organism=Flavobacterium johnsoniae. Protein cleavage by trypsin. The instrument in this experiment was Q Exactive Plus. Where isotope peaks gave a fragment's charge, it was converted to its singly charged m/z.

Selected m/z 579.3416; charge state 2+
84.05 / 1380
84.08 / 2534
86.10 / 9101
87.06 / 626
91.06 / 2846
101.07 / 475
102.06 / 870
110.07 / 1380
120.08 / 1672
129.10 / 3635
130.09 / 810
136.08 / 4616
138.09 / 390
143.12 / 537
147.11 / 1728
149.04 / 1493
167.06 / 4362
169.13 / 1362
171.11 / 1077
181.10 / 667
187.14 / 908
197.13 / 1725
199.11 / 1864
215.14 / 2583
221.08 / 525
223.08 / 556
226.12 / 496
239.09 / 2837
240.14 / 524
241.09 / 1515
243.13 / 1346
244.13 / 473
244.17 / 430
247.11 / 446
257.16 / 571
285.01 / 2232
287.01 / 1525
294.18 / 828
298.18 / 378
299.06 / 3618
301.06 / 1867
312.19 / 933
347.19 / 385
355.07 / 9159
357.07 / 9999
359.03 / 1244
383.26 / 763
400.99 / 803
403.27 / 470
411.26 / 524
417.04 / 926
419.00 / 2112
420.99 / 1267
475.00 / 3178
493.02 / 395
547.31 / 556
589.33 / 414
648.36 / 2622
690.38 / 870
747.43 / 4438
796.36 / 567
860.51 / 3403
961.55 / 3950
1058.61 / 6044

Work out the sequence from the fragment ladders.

The precursor at m/z 579.3416 with charge 2+ has a neutral mass of 1156.669 Da.

Starting from water plus a proton (19.018), the y series reads from the C-terminus:
y1 147.11: +128.09 = K
y3 347.19: +200.08 = maybe A + E, or C + P; order not shown
y5 547.31: +200.12 = maybe L/I + S, or T + V; order not shown
y6 648.36: +101.05 = T
y7 747.43: +99.07 = V
y8 860.51: +113.08 = L/I
y9 961.55: +101.04 = T
y10 1058.61: +97.06 = P
Subtract the last y ion from the whole peptide (MH+): 99.07 = V

From a start of one proton (1.007), the b ions read from the N-terminal end:
b2 197.13: +196.12 = maybe P + V; order not shown
b3 298.18: +101.05 = T
b4 411.26: +113.08 = L/I

Partial sequence: VPTLVT[200.12 Da][200.08 Da]K. Leu and Ile weigh the same, so both are written L.

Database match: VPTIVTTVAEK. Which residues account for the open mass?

TV accounts for the 200.12 gap (calc. 200.116).
AE accounts for the 200.08 gap (calc. 200.080).
Peptide mass: 1156.670 Da (calculated).

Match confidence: very strong
Fragment ions:
147.11  y1
347.19  y3
547.31  y5
648.36  y6
747.43  y7
860.51  y8
961.55  y9
1058.61  y10
197.13  b2
298.18  b3
411.26  b4
129.10  y1-18
130.09  y1-17
169.13  a2
383.26  a4
294.18  int(PTI-18)
312.19  int(PTI)
84.05  E-18 immonium
84.08  K-17 immonium
86.10  L/I immonium
102.06  E immonium